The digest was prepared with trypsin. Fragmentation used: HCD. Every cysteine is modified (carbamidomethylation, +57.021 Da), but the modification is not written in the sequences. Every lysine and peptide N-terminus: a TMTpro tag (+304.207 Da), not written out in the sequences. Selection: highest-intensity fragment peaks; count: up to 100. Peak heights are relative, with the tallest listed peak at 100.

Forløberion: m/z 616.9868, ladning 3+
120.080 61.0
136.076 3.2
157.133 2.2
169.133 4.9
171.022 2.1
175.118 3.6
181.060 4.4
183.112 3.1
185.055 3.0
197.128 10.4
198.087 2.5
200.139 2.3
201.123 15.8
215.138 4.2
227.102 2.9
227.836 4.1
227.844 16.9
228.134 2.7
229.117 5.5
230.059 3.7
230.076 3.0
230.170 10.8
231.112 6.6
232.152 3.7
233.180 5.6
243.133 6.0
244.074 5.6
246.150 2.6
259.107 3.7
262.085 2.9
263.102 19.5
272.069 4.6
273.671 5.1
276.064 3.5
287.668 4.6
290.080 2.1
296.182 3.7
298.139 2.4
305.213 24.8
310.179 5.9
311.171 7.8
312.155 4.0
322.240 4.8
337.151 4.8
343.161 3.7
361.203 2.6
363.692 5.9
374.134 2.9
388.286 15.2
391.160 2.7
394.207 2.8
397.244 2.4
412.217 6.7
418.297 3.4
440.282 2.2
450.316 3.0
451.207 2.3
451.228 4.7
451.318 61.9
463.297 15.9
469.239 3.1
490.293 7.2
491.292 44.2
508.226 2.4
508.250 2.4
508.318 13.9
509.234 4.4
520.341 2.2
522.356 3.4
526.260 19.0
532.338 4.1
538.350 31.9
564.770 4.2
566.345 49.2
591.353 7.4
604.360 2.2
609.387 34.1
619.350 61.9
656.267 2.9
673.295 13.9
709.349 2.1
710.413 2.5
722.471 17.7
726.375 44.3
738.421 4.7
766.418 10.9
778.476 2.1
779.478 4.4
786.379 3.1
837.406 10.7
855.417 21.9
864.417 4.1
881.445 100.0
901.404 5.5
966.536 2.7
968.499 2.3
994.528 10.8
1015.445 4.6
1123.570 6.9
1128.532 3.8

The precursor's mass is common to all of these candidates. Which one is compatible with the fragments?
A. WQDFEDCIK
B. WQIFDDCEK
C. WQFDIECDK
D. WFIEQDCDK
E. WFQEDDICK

Option: C; peptide: WQFDIECDK. Matched b and y fragment ions: 5 for A, 5 for B, 12 for C, 6 for D and 3 for E.

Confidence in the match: almost certain, 99%
Assigned peaks:
881.445 → b4
619.350 → b2
451.318 → y1
120.080 → imm. F
566.345 → y2
726.375 → y3
491.292 → b1
305.213 → intact tag
855.417 → y4
263.102 → internal FD
463.297 → a1
201.123 → internal DI-CO
766.418 → b3
994.528 → b5
837.406 → y4-H2O
591.353 → a2
1123.570 → b6
243.133 → internal IE
363.692 → y3++
229.117 → internal DI
738.421 → a3
272.069 → internal EC-H2O
215.138 → internal IE-CO
864.417 → b4-NH3
276.064 → internal CD
262.085 → internal EC-CO
391.160 → internal QFD
966.536 → a5
968.499 → y5
290.080 → internal EC
709.349 → y3-NH3